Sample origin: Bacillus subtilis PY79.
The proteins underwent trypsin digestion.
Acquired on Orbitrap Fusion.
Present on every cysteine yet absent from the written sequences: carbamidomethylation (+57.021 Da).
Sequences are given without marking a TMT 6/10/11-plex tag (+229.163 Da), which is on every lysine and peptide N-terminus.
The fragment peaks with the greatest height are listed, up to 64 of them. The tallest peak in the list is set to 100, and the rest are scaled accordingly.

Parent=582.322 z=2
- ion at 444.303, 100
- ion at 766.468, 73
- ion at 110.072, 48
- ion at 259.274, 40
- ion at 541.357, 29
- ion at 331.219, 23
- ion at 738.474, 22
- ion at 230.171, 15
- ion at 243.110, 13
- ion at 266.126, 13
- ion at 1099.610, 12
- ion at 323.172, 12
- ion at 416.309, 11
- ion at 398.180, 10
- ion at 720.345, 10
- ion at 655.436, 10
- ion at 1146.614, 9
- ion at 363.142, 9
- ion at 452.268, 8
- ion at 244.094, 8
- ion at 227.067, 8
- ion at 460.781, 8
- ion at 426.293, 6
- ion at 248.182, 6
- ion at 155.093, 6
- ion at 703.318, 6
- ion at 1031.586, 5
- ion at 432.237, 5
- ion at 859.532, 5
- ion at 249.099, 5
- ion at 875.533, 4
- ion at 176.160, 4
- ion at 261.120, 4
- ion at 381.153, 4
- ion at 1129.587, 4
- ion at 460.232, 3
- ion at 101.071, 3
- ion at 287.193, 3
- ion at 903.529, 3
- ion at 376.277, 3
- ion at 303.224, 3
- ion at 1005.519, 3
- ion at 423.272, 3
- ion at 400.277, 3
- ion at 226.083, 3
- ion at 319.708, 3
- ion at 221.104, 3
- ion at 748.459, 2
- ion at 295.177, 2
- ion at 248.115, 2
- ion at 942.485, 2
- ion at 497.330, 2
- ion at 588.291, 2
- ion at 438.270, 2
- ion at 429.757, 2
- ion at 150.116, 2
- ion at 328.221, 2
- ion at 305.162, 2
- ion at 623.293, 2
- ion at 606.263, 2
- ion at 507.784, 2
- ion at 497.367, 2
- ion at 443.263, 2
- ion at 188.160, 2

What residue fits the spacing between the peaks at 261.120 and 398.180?
Measured gap 137.060 versus residue mass 137.059: a match to histidine (H).

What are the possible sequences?
TLPPQHQN - 0.99

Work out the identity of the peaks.
101.071: immonium Q
110.072: immonium H
230.171: tag ion
243.110: y2-H2O
244.094: y2-NH3
261.120: y2
266.126: QH internal
303.224: a1
323.172: PPQ internal
331.219: b1
381.153: y3-NH3
398.180: y3
416.309: a2
426.293: b2-H2O
443.263: b6-H2O^2
444.303: b2
452.268: b6^2
460.232: PPQH internal
507.784: b7-NH3^2
541.357: b3
588.291: PPQHQ internal
606.263: y5-NH3
623.293: y5
703.318: y6-NH3
720.345: y6
738.474: a5
748.459: b5-H2O
766.468: b5
875.533: a6
903.529: b6
1031.586: b7

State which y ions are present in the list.
y2, y3, y5 and y6.

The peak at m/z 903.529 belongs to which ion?
Ion b6 is the peak at m/z 903.529: the first 6 residues (TLPPQH), charge 1+.

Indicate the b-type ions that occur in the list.
b1, b2, b3, b5, b6 and b7.

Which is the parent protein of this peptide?
Uncharacterized oxidoreductase YhxC (yhxC, P40397), residues 8 to 15.